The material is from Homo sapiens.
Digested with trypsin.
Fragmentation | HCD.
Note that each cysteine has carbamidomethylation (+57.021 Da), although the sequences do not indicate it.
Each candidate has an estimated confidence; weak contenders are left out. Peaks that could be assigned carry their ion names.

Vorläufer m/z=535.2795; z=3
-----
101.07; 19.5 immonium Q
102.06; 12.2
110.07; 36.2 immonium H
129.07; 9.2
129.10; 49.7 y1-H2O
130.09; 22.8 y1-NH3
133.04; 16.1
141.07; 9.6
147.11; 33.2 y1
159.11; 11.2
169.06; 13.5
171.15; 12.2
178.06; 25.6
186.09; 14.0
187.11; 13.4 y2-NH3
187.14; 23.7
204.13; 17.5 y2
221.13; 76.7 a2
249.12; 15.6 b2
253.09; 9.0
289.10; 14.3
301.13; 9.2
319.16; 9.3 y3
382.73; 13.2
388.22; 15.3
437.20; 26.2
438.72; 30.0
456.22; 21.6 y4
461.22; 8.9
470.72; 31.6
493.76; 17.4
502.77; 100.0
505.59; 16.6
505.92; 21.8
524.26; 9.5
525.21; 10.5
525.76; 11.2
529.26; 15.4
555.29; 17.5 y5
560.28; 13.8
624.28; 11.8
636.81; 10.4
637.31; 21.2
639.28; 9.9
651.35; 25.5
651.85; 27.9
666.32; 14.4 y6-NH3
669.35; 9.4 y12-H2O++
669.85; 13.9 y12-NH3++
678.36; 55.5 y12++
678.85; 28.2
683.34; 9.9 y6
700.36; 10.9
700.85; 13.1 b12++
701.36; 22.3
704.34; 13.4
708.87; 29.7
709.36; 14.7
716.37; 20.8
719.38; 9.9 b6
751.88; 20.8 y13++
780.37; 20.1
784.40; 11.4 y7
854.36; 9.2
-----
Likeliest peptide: TFVRSQTTQVHDGK
Confidence in the match: 99%
Molecular formula: C68H110N22O23 | Mass error: +3.3 ppm | Source protein: Isoform 2 of Protein unc-13 homolog B (UNC13B, O14795-2) | Protein positions: 1404-1417 | Protein's organism: Homo sapiens | Observed mass: 1602.817 Da | Stretches of unproven order: V3-Q6